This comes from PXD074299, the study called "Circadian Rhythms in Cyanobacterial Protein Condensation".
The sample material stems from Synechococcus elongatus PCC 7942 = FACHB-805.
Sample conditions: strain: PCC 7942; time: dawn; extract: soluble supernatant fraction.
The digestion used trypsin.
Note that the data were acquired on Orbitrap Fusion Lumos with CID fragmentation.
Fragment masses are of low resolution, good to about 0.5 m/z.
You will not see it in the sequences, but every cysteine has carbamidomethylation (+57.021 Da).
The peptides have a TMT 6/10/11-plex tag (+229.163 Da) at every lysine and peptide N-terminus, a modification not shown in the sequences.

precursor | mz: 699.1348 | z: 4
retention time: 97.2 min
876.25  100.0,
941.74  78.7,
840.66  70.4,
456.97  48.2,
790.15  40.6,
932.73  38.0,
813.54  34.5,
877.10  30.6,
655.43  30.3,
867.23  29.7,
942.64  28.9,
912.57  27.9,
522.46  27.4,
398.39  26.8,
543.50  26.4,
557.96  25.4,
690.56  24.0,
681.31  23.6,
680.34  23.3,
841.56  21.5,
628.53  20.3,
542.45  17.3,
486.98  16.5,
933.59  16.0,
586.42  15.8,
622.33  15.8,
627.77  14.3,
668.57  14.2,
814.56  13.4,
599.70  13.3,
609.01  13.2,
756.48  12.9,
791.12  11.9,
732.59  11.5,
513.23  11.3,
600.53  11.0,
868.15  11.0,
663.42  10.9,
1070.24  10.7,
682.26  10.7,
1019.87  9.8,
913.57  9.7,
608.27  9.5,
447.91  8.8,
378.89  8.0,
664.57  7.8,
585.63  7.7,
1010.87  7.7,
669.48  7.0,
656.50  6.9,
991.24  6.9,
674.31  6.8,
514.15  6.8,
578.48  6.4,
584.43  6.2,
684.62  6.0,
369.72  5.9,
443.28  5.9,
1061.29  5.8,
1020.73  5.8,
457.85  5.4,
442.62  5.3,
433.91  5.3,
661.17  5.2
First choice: VNVLTGVMATDQGLIEGEAHQLLR
Posterior probability: 99%
Other contenders: none
Mods: only the fixed ones | Theoretical neutral mass: 2792.5058 Da | Cleavages seen: 12 of 23 | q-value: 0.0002 | Observed mass: 2792.510 Da
Fragment matches:
mz,ion
433.91,y7^2+
443.28,b2
456.97,b7^2+
542.45,b3
584.43,y16^3+
655.43,b4
656.50,b4 M+1
661.17,y18^3+
668.57,y12^2+
680.34,y19^3+
732.59,y13^2+
756.48,b5
790.15,y14^2+
813.54,b6
814.56,b6 M+1
840.66,y15^2+
876.25,y16^2+
912.57,b7
913.57,b7 M+1
941.74,y17^2+
991.24,y18^2+
1070.24,y20^2+